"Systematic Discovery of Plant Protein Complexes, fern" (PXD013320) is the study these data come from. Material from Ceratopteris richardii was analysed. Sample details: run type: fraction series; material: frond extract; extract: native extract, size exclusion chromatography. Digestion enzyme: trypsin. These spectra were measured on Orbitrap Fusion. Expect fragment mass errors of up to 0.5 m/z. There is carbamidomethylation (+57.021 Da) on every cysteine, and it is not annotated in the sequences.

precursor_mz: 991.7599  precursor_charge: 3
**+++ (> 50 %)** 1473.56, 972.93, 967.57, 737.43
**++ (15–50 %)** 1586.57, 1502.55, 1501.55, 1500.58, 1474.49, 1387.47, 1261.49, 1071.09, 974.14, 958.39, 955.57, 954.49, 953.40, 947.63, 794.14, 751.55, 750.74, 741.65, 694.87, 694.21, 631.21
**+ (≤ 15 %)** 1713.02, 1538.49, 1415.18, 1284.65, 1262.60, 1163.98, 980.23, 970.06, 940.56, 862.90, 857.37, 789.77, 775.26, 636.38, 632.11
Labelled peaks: 1261.49: y11+, 631.21: y11++, 1473.56: y13+ +PD, 737.43: y13++, 1586.57: y14+ +L, 794.14: y14++, 775.26: b7+, 1387.47: b13+, 694.21: b13++, 1500.58: b14+ +L, 750.74: b14++, 857.37: b16++ +PD, 1071.09: b20++, 1163.98: b22++ +GE, 1262.60: y11+ isotope, 1474.49: y13+ isotope, 1501.55: b14+ isotope
Proposed peptide: ASTEDDRPSAEEVLPDPSDEGEQENEK
Match probability: 60%
Next best: none in contention
Neutral mass: 2972.258 Da